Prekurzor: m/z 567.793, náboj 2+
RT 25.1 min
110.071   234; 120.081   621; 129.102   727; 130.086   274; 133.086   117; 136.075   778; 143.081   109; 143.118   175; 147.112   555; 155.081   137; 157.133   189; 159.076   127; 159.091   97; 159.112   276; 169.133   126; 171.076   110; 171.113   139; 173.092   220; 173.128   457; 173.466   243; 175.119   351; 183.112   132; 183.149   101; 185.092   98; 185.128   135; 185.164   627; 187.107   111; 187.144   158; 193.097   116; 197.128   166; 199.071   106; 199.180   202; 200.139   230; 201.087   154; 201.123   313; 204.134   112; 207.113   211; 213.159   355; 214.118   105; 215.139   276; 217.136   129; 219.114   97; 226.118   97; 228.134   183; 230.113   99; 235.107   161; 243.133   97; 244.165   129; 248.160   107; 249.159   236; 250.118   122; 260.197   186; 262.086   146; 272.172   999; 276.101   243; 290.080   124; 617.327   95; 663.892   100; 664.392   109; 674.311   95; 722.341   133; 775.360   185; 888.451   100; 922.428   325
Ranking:
  IVFTEGTDPR, 0.98
Molecular formula: C50H79N13O17; Monoisotopic mass: 1133.5717 Da; Explained intensity: 25%; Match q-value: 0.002
Explained peaks:
120.081: F immonium
175.119: y(1)
185.164: a(2)
213.159: b(2)
272.172: y(2)
674.311: y(6)
775.360: y(7)
922.428: y(8)

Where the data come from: Cleaved with trypsin. Mass spectrometer Orbitrap Fusion, fragmentation HCD.